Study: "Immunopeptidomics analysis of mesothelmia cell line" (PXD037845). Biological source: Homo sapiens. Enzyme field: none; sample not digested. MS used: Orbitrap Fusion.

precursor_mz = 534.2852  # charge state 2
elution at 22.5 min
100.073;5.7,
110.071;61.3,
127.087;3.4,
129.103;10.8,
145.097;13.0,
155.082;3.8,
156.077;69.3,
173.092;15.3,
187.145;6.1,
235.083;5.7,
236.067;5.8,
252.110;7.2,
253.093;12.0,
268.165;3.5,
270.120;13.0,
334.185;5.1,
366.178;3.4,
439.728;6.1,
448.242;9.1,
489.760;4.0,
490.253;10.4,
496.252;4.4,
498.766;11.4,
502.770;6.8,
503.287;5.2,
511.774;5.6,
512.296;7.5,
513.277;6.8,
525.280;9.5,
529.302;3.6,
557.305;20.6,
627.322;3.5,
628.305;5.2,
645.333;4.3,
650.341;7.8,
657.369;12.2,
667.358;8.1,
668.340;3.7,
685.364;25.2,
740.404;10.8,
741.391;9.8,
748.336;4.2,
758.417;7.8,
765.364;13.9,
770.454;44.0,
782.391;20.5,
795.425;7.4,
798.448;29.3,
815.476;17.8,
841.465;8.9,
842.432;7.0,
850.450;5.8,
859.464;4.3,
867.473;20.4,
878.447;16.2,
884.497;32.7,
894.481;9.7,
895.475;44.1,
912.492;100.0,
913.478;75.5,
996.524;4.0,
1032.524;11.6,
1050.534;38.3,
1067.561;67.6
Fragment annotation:
  110.071 immonium H
  145.097 a2
  155.082 b2-H2O
  156.077 y1
  173.092 b2
  252.110 y2-H2O
  253.093 y2-NH3
  268.165 b3-H2O
  270.120 y2
  334.185 y5 2+
  366.178 y3-NH3
  439.728 y7-NH3 2+
  448.242 y7 2+
  489.760 y8-H2O 2+
  490.253 y8-NH3 2+
  498.766 y8 2+
  512.296 RQLN internal
  513.277 LDRQ internal
  525.280 p-H2O 2+
  557.305 b5
  650.341 y5-NH3
  657.369 a6
  667.358 y5
  668.340 b6-NH3
  685.364 b6
  765.364 y6-NH3
  770.454 a7
  782.391 y6
  798.448 b7
  878.447 y7-NH3
  884.497 a8
  894.481 b8-H2O
  895.475 y7
  912.492 b8
  996.524 y8
  1067.561 p
Proposed peptide: ATLDRQLNH
ID confidence: 99%
Chemical formula: C44H74N16O15; Calculated mass: 1066.5520 Da; Bonds covered: 8 of 8; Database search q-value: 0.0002; Protein's organism: Homo sapiens; Residues the ladder does not order: none